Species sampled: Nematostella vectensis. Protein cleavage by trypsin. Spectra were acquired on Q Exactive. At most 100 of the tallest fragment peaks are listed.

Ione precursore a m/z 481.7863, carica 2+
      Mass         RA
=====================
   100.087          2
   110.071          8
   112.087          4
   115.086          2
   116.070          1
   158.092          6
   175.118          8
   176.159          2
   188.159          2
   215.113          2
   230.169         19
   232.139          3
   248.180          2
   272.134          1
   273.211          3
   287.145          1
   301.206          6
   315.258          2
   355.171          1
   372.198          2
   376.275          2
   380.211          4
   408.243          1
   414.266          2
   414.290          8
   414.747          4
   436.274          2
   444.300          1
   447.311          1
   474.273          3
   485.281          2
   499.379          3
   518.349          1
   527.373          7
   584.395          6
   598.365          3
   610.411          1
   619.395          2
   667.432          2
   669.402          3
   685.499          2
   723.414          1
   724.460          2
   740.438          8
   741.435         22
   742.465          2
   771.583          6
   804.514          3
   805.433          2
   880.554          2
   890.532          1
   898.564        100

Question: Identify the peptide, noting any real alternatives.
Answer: {"(tmt)-AILGM(ox)GR": 0.99}

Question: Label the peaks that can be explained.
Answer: 112.087 is R-17 immonium, 158.092 is y1-17, 175.118 is y1, 215.113 is y2-17, 230.169 is tag ion, 232.139 is y2, 273.211 is a1, 301.206 is b1, 372.198 is y4-64, 414.290 is b2, 485.281 is y5-64, 499.379 is a3, 527.373 is b3, 584.395 is b4, 598.365 is y6-64, 667.432 is b5-64